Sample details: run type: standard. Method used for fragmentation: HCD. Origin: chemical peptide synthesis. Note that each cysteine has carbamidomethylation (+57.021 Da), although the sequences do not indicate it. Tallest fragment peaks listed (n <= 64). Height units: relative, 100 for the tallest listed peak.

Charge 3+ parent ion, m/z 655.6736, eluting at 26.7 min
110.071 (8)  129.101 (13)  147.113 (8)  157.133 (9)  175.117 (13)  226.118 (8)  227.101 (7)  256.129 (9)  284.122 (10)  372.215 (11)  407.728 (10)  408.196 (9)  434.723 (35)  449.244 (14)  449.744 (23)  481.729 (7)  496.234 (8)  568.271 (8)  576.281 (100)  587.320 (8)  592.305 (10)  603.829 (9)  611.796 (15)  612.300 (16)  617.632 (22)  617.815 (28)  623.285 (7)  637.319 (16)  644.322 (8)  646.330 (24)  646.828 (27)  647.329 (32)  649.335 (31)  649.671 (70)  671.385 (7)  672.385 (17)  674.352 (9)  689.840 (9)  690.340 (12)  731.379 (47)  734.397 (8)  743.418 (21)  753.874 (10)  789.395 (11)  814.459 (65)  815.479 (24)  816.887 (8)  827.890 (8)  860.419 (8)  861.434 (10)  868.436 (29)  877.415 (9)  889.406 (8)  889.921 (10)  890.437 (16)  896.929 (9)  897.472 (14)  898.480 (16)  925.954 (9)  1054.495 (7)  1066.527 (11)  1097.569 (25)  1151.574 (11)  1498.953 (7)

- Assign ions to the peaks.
  m/z 175.117: y1 +R
m/z 587.320: y6
m/z 674.352: y7 +S
m/z 731.379: y8 +G
m/z 868.436: y9 +H
m/z 434.723: y9++
m/z 1054.495: y11 +GE
m/z 1151.574: y12 +P
m/z 576.281: y12++
m/z 611.796: y13++ +A
m/z 647.329: y14++ +A
m/z 672.385: b6
m/z 743.418: b7 +A
m/z 372.215: b7++
m/z 814.459: b8 +A
m/z 407.728: b8++
m/z 1097.569: b11 +PGE
m/z 617.815: b12++ +H
m/z 646.330: b13++ +G
m/z 689.840: b14++ +S
m/z 753.874: b15++ +Q
m/z 789.395: b16++ +A
m/z 860.419: b18++ +AA
m/z 637.319: b13-H2O++
m/z 649.671: prec-H2O+++
m/z 226.118: int. APG
m/z 284.122: int. PGE
m/z 110.071: immonium H
m/z 612.300: y13++ M+1
m/z 646.828: b13++ M+1
m/z 690.340: b14++ M+1

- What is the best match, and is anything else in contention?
  RFSLPAAAPGEHGSQAAAAR
Certainty: 99%

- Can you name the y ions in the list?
  y1, y6, y7, y8, y9, y11, y12, y13 and y14.

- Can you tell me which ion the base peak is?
  m/z 576.281: y12++, the last 12 residues (PGEHGSQAAAAR), charge 2+.

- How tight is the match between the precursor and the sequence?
  Since the calculated m/z is 655.6732, the error works out to +0.7 ppm.